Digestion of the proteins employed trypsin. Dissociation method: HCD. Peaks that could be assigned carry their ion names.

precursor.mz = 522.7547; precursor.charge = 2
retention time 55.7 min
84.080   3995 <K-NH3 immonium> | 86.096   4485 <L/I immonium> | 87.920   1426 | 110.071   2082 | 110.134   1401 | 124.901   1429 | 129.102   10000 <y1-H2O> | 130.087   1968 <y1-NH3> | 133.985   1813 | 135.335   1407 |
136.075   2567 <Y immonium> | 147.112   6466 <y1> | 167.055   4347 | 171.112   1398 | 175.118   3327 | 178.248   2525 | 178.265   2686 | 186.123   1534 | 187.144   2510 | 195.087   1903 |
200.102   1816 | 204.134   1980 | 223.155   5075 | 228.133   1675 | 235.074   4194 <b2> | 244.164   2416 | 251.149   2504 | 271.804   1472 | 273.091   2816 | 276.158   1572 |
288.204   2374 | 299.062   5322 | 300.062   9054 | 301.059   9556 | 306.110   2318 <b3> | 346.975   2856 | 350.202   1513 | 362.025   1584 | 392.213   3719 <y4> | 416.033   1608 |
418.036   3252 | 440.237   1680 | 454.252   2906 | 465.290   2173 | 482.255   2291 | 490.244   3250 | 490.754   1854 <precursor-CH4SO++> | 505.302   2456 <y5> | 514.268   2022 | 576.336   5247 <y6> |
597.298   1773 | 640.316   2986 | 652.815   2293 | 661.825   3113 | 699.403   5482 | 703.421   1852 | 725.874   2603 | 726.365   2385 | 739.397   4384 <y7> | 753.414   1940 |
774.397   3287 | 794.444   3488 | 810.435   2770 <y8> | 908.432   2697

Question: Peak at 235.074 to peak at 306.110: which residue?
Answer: Taking the difference yields 71.036, in agreement with alanine (A), residue mass 71.037.

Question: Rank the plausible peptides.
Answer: {"M[Oxidation]SAYAISASK": "secure, 99%"}

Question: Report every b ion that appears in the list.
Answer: b2 and b3.

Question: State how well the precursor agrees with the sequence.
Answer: Theoretical m/z = 522.7551, thus error = -0.9 ppm.